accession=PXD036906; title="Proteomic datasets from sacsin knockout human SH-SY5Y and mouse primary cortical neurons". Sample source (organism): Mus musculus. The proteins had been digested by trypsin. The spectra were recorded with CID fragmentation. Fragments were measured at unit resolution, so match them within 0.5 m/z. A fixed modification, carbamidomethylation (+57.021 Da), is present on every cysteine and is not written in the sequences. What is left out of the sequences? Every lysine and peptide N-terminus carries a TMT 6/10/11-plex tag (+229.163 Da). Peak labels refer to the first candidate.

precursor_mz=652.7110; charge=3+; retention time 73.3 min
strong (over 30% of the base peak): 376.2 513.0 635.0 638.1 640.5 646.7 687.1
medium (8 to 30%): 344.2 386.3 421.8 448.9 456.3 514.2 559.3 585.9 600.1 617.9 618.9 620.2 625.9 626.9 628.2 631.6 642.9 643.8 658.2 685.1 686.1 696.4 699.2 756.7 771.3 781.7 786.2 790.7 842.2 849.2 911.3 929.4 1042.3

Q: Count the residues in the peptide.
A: 14 residues.

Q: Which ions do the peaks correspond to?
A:
344.2 → y4 2+
376.2 → y1
456.3 → b7-H2O 2+
513.0 → y2
559.3 → b3
585.9 → b9 2+
600.1 → y3
635.0 → b10 2+
646.7 → precursor-H2O 3+
658.2 → b4
687.1 → y4
699.2 → y11 2+
756.7 → y12 2+
771.3 → b5
786.2 → y5
790.7 → b13 2+
842.2 → b6
929.4 → b7
1042.3 → b8

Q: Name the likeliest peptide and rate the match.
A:
1) VDDVLASLQVSSHK	very high

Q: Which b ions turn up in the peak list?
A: b3, b4, b5, b6, b7, b8, b9, b10 and b13.

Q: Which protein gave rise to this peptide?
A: SEC14-like protein 1 (Sec14l1, A8Y5H7), residues 652 to 665.

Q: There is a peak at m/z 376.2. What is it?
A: The peak at m/z 376.2 is assigned to y1, which represents the last residue (K), charge 1+.